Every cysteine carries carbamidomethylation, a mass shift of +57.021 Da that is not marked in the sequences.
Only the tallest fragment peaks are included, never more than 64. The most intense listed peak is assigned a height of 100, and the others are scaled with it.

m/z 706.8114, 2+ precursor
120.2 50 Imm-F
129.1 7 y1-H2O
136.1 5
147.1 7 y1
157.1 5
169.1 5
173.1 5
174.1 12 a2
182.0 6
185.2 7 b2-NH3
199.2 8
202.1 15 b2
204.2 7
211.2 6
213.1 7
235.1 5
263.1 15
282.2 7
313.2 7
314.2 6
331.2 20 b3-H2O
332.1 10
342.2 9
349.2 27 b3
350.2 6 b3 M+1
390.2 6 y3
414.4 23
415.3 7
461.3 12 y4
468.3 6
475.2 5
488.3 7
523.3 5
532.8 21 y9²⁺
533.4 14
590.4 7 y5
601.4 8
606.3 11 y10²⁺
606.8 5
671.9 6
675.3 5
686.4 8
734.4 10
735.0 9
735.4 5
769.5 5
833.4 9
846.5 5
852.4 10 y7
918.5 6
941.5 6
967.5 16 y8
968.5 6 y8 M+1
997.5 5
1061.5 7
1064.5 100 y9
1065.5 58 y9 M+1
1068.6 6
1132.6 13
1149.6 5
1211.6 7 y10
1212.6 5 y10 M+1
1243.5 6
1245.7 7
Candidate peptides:
1. NSFPDFDEAGWK 99%
Chemical formula: C65H85N15O21
Monoisotopic mass: 1411.6044 Da
Share of listed intensity explained: 56%
Precursor neutral mass: 1411.608 Da

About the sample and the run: The biological source of the sample is Nitrosopumilus maritimus SCM1. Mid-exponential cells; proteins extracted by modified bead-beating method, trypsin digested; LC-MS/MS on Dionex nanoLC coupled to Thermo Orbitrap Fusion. Recorded for this sample: strain: SCM1; material: whole cells; medium: trace metal clean medium with 1 mM ammonia. Protein cleavage by trypsin. Analysis was carried out on Orbitrap Fusion. Fragment masses are of low resolution, good to about 0.5 m/z.